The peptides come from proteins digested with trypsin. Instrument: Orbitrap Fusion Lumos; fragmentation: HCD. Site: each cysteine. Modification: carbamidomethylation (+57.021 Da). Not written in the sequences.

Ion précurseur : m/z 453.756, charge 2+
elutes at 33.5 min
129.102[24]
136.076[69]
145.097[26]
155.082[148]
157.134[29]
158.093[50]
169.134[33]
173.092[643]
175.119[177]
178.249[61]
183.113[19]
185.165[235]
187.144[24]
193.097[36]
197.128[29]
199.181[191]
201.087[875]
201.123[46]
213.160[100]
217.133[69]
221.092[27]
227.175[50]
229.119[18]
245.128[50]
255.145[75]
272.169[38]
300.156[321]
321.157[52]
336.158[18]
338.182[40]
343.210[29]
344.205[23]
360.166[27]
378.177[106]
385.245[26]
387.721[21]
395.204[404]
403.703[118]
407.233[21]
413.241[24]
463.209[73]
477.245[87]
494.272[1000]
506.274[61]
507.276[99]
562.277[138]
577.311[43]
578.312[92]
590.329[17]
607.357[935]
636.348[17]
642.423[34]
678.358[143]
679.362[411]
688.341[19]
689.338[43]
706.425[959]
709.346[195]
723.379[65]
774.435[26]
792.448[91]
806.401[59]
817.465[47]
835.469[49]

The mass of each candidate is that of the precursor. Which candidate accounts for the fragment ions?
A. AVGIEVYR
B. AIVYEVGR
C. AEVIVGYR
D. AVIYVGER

C, AEVIVGYR. The matched b and y ions number 3 for A, 2 for B, 10 for C and 2 for D.

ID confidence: 99%
Ions assigned: 494.272 y4 | 706.425 y6 | 607.357 y5 | 201.087 b2 | 173.092 a2 | 395.204 y3 | 300.156 b3 | 185.165 int VI-CO | 175.119 y1 | 378.177 y3-NH3 | 213.160 int VI | 477.245 y4-NH3 | 136.076 Y immonium | 321.157 y2-NH3 | 158.093 y1-NH3 | 835.469 y7 | 817.465 y7-H2O | 201.123 int EV-CO | 338.182 y2 | 193.097 int GY-CO | 221.092 int GY | 385.245 a4 | 413.241 b4 | 229.119 int EV | 590.329 y5-NH3
Probable second peptide in the scan: ILTAYAPR, charge 2, m/z 452.77; its peaks: 227.175 b2 | 272.169 y2 | 343.210 y3 | 506.274 y4 | 577.311 y5 | 678.358 y6